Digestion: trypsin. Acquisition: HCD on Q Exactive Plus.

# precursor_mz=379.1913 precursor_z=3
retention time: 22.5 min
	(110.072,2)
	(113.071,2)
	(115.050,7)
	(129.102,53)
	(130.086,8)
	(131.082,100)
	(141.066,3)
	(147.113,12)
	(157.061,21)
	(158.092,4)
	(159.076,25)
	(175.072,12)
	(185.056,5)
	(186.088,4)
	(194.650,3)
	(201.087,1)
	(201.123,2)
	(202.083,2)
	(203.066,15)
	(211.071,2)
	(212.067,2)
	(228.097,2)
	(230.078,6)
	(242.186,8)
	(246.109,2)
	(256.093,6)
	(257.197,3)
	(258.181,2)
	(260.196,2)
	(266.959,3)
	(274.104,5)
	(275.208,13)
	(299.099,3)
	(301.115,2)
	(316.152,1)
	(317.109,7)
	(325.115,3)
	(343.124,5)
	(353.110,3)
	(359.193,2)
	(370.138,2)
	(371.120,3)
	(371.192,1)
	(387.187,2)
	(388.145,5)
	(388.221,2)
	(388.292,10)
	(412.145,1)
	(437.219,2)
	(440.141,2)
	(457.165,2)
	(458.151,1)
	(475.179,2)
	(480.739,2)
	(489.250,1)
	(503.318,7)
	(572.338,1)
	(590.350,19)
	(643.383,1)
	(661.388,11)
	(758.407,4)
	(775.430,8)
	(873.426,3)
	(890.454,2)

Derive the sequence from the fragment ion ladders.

Taking the precursor at m/z 379.1913 with its charge of 3+, we get a neutral mass of 1134.552 Da.

y-ion series, C-terminus onward, starting at 19.018 (water plus a proton):
y1 147.113: +128.095 = K
y2 275.208: +128.095 = K
y3 388.292: +113.084 = L/I
y4 503.318: +115.026 = D
y5 590.350: +87.032 = S
y6 661.388: +71.038 = A
y7 775.430: +114.042 = N
y8 890.454: +115.024 = D
Subtracting the last y ion from MH+: 245.11 = an open gap

b series, N-terminal end first, starting from the mass of a proton (1.007):
b2 159.076: +158.069 = a gap that could be A + S, or G + T
b3 246.109: +87.033 = S
b5 475.179: +229.070 = a gap that could be D + N

Sequence with mass gaps: <158.069>SDNASDLKK. Leu and Ile weigh the same, so both are written L.

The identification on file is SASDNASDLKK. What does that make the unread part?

SA weighs 158.069, for the gap of 158.069.
The peptide's calculated mass is 1134.552 Da.

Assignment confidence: confident, 99%
Ions assigned:
y1-18: 129.102
y1-17: 130.086
a2: 131.082
b2-18: 141.066
y1: 147.113
NA-28 internal: 158.092
b2: 159.076
SD-28 internal: 175.072
SD-18 internal: 185.056
NA internal: 186.088
y3^2: 194.650
DN-28 internal: 202.083
SD internal: 203.066
b3-18: 228.097
DN internal: 230.078
LK internal: 242.186
b3: 246.109
ASD-18 internal: 256.093
y2-18: 257.197
y2-17: 258.181
ASD internal: 274.104
y2: 275.208
SDN-18 internal: 299.099
DNA internal: 301.115
SDL internal: 316.152
SDN internal: 317.109
b4-18: 343.124
ASDL internal: 387.187
ASDN internal: 388.145
y7^2: 388.221
y3: 388.292
y8-17^2: 437.219
b5-18: 457.165
b5-17: 458.151
b5: 475.179
y9-17^2: 480.739
y9^2: 489.250
y4: 503.318
y5-18: 572.338
y5: 590.350
y6-18: 643.383
y6: 661.388
y7-17: 758.407
y7: 775.430
y8-17: 873.426
y8: 890.454